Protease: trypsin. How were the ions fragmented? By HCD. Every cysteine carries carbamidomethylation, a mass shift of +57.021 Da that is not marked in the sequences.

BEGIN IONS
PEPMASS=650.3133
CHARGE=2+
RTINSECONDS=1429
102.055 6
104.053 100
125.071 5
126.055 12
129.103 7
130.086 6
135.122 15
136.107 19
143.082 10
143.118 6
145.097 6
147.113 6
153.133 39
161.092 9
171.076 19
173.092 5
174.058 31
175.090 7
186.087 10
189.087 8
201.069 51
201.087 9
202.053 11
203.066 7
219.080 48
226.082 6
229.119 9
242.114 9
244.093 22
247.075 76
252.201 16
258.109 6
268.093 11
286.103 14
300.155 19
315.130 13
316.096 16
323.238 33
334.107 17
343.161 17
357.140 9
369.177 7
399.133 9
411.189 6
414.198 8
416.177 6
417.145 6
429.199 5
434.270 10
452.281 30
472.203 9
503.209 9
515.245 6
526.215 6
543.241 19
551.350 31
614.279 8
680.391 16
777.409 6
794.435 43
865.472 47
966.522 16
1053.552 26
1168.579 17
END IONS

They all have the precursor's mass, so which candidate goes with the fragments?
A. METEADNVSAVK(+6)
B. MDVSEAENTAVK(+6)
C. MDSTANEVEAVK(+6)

C

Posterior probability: 99%
Ions assigned:
imm. E 102.055
imm. M 104.053
y1-H2O 135.122
y1-NH3 136.107
int TA-CO 145.097
y1 153.133
int ST-CO 161.092
int ST-H2O 171.076
int TA 173.092
int AN 186.087
int ST 189.087
int EA 201.087
int DS 203.066
a2 219.080
int NE-H2O 226.082
int EV 229.119
int NE 244.093
b2 247.075
y2 252.201
int VEA 300.155
int ANE 315.130
b3-H2O 316.096
y3 323.238
b3 334.107
int NEV 343.161
int ANEV 414.198
int TANE 416.177
b4-H2O 417.145
int EVEA 429.199
y4-H2O 434.270
y4 452.281
int NEVE 472.203
y5 551.350
y6 680.391
y7-NH3 777.409
y7 794.435
y8 865.472
y9 966.522
y10 1053.552
y11 1168.579